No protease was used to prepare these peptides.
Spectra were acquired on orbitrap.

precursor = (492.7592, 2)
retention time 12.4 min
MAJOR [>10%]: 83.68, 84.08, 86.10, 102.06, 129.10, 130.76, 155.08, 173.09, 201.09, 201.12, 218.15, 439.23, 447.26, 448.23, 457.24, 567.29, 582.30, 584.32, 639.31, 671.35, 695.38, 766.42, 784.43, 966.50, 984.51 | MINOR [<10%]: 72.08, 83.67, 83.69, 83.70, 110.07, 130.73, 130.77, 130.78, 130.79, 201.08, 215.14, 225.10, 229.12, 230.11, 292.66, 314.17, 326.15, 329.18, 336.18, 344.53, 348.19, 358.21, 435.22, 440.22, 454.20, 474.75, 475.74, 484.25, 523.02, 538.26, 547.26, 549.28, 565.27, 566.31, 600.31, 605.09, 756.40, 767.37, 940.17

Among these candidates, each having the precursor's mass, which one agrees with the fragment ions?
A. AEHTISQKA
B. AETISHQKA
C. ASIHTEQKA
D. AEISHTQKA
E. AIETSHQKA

D
Counting the matched b and y ions gives 7 for A, 7 for B, 5 for C, 14 for D and 8 for E.

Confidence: near certain
Assigned peaks: 218.15 [y2], 447.26 [y4], 584.32 [y5], 292.66 [y5++], 671.35 [y6], 336.18 [y6++], 784.43 [y7], 457.24 [y8++], 201.09 [b2], 314.17 [b3], 538.26 [b5], 639.31 [b6], 767.37 [b7], 448.23 [b8++], 201.12 [y2-NH3], 329.18 [y3-NH3], 566.31 [y5-H2O], 567.29 [y5-NH3], 766.42 [y7-H2O], 439.23 [b8-H2O++], 173.09 [a2], 484.25 [parent-NH3++], 984.51 [parent], 225.10 [internal SH], 230.11 [internal TQ], 326.15 [internal SHT], 358.21 [internal TQK], 454.20 [internal SHTQ], 84.08 [imm. K-NH3], 86.10 [imm. L/I], 102.06 [imm. E], 110.07 [imm. H]